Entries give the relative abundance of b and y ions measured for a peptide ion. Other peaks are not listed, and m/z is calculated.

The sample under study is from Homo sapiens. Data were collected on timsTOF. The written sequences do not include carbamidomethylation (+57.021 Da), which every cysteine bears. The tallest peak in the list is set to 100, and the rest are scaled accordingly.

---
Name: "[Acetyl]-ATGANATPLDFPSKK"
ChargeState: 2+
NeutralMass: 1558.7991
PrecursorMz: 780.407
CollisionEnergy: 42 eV
mzs: [272.12, 275.21, 343.16, 362.24, 457.20, 459.29, 528.24, 606.36, 629.29, 721.39, 834.47, 931.52, 1032.57, 1103.61, 1217.65, 1288.69]
intensities: [73, 49, 74, 35, 47, 57, 27, 26, 14, 11, 46, 100, 28, 29, 23, 22]
ann: ["b3", "y2", "b4", "y3", "b5", "y4", "b6", "y5", "b7", "y6", "y7", "y8", "y9", "y10", "y11", "y12"]

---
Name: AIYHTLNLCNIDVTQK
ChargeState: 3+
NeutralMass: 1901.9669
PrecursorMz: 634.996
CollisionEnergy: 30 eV
mzs: [376.22, 409.22, 463.76, 475.29, 545.78, 586.30, 590.31, 699.38, 813.43, 817.44, 916.47, 926.51, 977.47, 1204.60]
intensities: [84, 85, 100, 66, 72, 42, 32, 56, 73, 49, 58, 65, 74, 47]
ann: ["y3", "y7++", "b8++", "y4", "y9++", "b5", "y5", "b6", "b7", "y7", "y15++", "b8", "y8", "y10"]

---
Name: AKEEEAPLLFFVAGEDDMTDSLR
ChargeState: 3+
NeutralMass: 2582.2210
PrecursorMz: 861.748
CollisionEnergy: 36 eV
mzs: [490.26, 541.23, 564.80, 587.27, 605.26, 638.33, 658.30, 687.87, 722.35, 723.39, 728.32, 755.36, 837.38, 868.44, 873.93, 931.45, 952.40, 981.53, 1063.51, 1081.45, 1128.59, 1138.47, 1209.51, 1275.66, 1308.57, 1455.64, 1502.79]
intensities: [30, 60, 97, 38, 95, 56, 42, 40, 49, 70, 49, 53, 9, 53, 87, 91, 47, 25, 9, 43, 100, 39, 9, 43, 71, 27, 20]
ann: ["y4", "y9++", "b10++", "b5", "y11++", "b11++", "b6", "b12++", "y6", "b13++", "y13++", "b7", "y7", "b8", "b16++", "b17++", "y8", "b9", "y19++", "y9", "b10", "y10", "y11", "b11", "y12", "y13", "b14"]

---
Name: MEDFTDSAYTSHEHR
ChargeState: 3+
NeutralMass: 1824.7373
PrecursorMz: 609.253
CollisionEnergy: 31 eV
mzs: [312.18, 333.16, 376.12, 441.22, 465.21, 500.73, 544.25, 578.28, 601.76, 652.29, 665.31, 725.82, 766.36, 783.33, 826.29, 847.86, 929.42, 1000.46, 1087.49, 1202.52, 1303.57]
intensities: [61, 19, 65, 80, 64, 57, 53, 38, 70, 70, 45, 66, 69, 60, 33, 100, 39, 63, 44, 28, 22]
ann: ["y2", "y5++", "b3", "y3", "y7++", "y8++", "y9++", "y4", "y10++", "y11++", "y5", "y12++", "y6", "y13++", "b7", "y14++", "y7", "y8", "y9", "y10", "y11"]